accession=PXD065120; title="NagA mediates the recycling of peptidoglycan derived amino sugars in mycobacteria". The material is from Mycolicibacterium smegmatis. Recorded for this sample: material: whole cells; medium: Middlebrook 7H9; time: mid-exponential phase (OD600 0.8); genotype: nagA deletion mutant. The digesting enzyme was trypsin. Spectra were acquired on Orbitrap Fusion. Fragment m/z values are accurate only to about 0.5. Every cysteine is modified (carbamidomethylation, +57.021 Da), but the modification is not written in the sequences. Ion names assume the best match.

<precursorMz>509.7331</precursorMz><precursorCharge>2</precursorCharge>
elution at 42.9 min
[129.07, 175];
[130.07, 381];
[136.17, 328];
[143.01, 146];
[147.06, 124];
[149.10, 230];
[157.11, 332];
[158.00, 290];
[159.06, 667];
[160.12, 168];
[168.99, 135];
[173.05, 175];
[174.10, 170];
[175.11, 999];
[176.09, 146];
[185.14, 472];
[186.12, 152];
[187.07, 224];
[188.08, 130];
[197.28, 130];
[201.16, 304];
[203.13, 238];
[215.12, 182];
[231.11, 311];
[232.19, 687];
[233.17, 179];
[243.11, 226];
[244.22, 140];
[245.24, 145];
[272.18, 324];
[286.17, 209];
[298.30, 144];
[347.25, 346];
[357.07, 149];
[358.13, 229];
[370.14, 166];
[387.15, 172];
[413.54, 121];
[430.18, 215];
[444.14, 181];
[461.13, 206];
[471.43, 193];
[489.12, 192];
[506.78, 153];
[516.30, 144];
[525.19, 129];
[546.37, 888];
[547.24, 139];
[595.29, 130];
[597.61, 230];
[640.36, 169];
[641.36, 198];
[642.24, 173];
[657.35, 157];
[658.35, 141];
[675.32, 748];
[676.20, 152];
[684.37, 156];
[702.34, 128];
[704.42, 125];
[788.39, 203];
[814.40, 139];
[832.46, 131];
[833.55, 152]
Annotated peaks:
| m/z | ion |
|---|---|
| 157.11 | y1-H2O |
| 159.06 | immonium W |
| 175.11 | y1 |
| 203.13 | a2 |
| 231.11 | b2 |
| 286.17 | y2-NH3 |
| 489.12 | y3 |
| 546.37 | y4 |
| 547.24 | y4 M+1 |
| 657.35 | y5-H2O |
| 675.32 | y5 |
| 676.20 | y5 M+1 |
| 788.39 | y6 |
Best match: DDLEGWQR
Confidence: 99%
Modified residues: none | Monoisotopic mass: 1017.4516 Da | Protein: DUF2000 domain-containing protein (MSMEG_2589, A0QVI8) | Measured neutral mass: 1017.452 Da